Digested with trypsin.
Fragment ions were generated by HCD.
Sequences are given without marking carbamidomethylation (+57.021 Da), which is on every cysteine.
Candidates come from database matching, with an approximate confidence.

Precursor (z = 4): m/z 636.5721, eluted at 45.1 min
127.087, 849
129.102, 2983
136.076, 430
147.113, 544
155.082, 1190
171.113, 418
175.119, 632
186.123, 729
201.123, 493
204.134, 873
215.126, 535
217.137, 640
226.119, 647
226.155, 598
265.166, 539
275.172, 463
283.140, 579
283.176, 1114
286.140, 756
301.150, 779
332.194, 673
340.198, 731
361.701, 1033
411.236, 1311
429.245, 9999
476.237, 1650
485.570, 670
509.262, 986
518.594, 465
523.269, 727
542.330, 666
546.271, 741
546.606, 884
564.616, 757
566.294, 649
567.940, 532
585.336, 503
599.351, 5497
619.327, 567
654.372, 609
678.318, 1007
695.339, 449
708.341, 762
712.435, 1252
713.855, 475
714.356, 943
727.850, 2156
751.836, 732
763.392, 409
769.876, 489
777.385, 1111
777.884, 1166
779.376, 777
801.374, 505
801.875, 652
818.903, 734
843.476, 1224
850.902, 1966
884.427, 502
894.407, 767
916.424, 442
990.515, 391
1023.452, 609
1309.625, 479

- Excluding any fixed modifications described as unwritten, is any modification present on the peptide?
  Yes, the following: oxidation on M15.

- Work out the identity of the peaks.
  y1 +K at 147.113 | y2 +G at 204.134 | y3 +A at 275.172 | y4 +G at 332.194 | y5 +P at 429.245 | y5++ at 215.126 | y6 +L at 542.330 | y7 +G at 599.351 | y8 +I at 712.435 | y9 +M at 843.476 | y10 +M[Oxidation] at 990.515 | b2 +GP at 155.082 | b3 +K at 283.176 | b4 +G at 340.198 | b6 +PE at 566.294 | b7 +E at 695.339 | b12++ at 678.318 | b13++ +V at 727.850 | b13+++ at 485.570 | b14++ +V at 777.385 | b14+++ at 518.594 | b15++ +M[Oxidation] at 850.902 | b16++ +M at 916.424 | y1-H2O at 129.102 | y2-H2O at 186.123 | b3-H2O at 265.166 | a2 at 127.087 | IG internal at 171.113 | PGA internal at 226.119 | PK internal at 226.155 | PGAG internal at 283.140 | b14++ 13C at 777.884

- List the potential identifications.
  GPKGPEEKKDCEVVM[Oxidation]MIGLPGAGK (99%)

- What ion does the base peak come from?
  Ion y5 is the peak at m/z 429.245: the last 5 residues (PGAGK), charge 1+.